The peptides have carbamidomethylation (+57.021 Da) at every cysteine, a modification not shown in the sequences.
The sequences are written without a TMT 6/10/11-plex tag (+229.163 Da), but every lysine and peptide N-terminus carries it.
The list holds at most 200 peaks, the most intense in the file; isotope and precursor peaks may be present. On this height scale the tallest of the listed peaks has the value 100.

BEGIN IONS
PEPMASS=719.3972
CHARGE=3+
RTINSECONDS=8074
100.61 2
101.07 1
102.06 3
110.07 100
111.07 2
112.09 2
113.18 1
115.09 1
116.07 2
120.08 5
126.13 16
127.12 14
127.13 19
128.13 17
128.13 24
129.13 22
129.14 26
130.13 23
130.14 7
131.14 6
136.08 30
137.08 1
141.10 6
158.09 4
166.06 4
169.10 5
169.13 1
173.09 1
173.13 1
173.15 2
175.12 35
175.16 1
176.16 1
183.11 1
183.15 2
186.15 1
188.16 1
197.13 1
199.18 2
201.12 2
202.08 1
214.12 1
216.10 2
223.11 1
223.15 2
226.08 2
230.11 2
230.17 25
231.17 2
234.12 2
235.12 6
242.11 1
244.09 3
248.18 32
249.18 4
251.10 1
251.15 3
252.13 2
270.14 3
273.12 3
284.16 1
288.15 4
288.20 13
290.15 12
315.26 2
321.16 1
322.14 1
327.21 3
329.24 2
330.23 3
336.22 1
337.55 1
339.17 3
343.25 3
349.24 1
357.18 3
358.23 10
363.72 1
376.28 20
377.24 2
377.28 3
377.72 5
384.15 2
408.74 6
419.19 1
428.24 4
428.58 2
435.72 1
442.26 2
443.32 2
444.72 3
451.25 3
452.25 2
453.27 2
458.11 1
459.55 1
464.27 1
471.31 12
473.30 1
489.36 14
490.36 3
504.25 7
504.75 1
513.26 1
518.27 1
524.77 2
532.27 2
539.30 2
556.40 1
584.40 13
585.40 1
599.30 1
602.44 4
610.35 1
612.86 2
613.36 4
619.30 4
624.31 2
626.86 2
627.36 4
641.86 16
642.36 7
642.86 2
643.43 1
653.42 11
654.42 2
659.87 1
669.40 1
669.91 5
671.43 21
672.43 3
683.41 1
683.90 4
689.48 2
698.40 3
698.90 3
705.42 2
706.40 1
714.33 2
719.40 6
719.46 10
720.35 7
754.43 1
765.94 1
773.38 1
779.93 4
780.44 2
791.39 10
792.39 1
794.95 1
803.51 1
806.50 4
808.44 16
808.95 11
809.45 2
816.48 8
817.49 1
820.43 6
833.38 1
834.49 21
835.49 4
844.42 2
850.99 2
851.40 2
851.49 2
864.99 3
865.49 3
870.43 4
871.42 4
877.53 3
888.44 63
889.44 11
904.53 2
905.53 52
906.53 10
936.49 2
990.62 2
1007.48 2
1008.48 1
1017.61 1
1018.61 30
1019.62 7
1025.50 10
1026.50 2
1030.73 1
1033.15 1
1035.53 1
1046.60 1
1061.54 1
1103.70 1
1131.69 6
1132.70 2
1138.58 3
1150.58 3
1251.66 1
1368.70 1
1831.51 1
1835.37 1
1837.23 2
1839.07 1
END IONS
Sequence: QLLSYALIHPATSLEDR
Certainty: 0.90
Formula: C94[13C]4H159N24[15N]O29; Matched intensity: 69%; Bonds covered: 15 of 16; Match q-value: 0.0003; Neutral mass: 2155.170 Da; Residues whose order the peaks leave open: A11-T12
Annotated peaks: 175.12 -> y1, 290.15 -> y2, 419.19 -> y3, 532.27 -> y4, 619.30 -> y5, 791.39 -> y7, 888.44 -> y8, 444.72 -> y8(2+), 1025.50 -> y9, 513.26 -> y9(2+), 1138.58 -> y10, 1251.66 -> y11, 358.23 -> b1, 471.31 -> b2, 584.40 -> b3, 671.43 -> b4, 834.49 -> b5, 905.53 -> b6, 1018.61 -> b7, 1131.69 -> b8, 683.41 -> b10(2+), 158.09 -> y1-NH3, 273.12 -> y2-NH3, 773.38 -> y7-H2O, 870.43 -> y8-H2O, 871.42 -> y8-NH3, 435.72 -> y8-H2O(2+), 1007.48 -> y9-H2O, 1008.48 -> y9-NH3, 504.25 -> y9-H2O(2+), 653.42 -> b4-H2O, 816.48 -> b5-H2O, 330.23 -> a1, 443.32 -> a2, 556.40 -> a3, 643.43 -> a4, 806.50 -> a5, 877.53 -> a6, 990.62 -> a7, 1103.70 -> a8, 719.40 -> parent(3+), 141.10 -> internal-PA-CO, 169.10 -> internal-PA, 173.09 -> internal-AT, 173.13 -> internal-LS-CO, 183.11 -> internal-LS-H2O, 201.12 -> internal-LS, 223.11 -> internal-SY-CO, 223.15 -> internal-IH-CO, 235.12 -> internal-HP, 251.10 -> internal-SY, 251.15 -> internal-IH, 252.13 -> internal-PAT-H2O, 270.14 -> internal-PAT, 322.14 -> internal-SYA, 357.18 -> internal-PATS, 599.30 -> internal-PATSLE, 101.07 -> Imm-Q, 102.06 -> Imm-E, 110.07 -> Imm-H, 112.09 -> Imm-R-NH3, 136.08 -> Imm-Y, 230.17 -> whole tag, 126.13 -> reporter ion, 127.12 -> reporter ion, 127.13 -> reporter ion, 128.13 -> reporter ion, 128.13 -> reporter ion, 129.13 -> reporter ion, 129.14 -> reporter ion, 130.13 -> reporter ion, 130.14 -> reporter ion, 131.14 -> reporter ion, 111.07 -> Imm-H+i, 137.08 -> Imm-Y+i, 231.17 -> whole tag+i, 504.75 -> y9-H2O(2+)+i, 585.40 -> b3+i, 654.42 -> b4-H2O+i, 672.43 -> b4+i, 792.39 -> y7+i, 817.49 -> b5-H2O+i, 835.49 -> b5+i, 889.44 -> y8+i, 906.53 -> b6+i, 1019.62 -> b7+i, 1026.50 -> y9+i, 1132.70 -> b8+i

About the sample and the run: The sample was sourced from Mus musculus. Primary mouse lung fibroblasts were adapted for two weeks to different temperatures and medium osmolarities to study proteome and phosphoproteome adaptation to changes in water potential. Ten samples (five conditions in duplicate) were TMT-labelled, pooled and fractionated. Proteins were proteolysed with trypsin. Spectra were recorded on Q Exactive using HCD fragmentation.